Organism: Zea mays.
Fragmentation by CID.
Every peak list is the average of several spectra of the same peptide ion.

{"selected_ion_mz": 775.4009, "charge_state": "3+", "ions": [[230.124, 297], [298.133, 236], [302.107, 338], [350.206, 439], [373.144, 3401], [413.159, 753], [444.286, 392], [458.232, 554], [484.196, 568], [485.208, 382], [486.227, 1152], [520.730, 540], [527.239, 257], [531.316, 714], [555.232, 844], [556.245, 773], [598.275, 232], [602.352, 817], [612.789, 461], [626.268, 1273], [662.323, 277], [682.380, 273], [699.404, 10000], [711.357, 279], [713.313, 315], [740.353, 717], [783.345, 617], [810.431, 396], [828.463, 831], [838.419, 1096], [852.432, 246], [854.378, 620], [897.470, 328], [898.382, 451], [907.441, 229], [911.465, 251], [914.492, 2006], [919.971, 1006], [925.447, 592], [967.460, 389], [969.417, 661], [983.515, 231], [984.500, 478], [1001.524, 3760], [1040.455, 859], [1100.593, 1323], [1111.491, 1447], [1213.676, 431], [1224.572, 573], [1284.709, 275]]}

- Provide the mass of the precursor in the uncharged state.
  Take the m/z, subtract 1.00728, multiply what remains by 3, and you get 2323.181 Da.

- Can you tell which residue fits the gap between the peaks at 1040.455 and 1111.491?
  Difference 71.036, in line with alanine (A) (residue mass 71.037).

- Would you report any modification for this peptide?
  The answer is no.

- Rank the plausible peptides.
  AWDLPEADAAALVSSQPASGIVR (confident, 99%)

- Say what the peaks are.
  230.12 [a2]; 298.13 [int. PEA]; 302.11 [int. WD]; 350.21 [y7^2]; 373.14 [b3]; 413.16 [int. PEAD]; 444.29 [y4]; 458.23 [a4]; 484.20 [int. PEADA]; 485.21 [int. PEADA isotope]; 486.23 [b4]; 531.32 [y5]; 555.23 [int. PEADAA]; 602.35 [y6]; 682.38 [y7-17]; 699.40 [y7]; 810.43 [y8-17]; 897.47 [y9-17]; 898.38 [b8]; 911.47 [y19-17^2]; 914.49 [y9]; 919.97 [y19^2]; 969.42 [b9]; 983.52 [y10-18]; 984.50 [y10-17]; 1001.52 [y10]; 1040.46 [b10]; 1100.59 [y11]; 1111.49 [b11]; 1213.68 [y12]; 1224.57 [b12]; 1284.71 [y13]

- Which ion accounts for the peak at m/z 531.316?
  That's y5 at m/z 531.316, in other words the last 5 residues (SGIVR), charge 1+.

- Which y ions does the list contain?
  y4, y5, y6, y7, y9, y10, y11, y12, y13 and y19.

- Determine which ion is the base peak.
  That's y7 at m/z 699.404, in other words the last 7 residues (PASGIVR), charge 1+.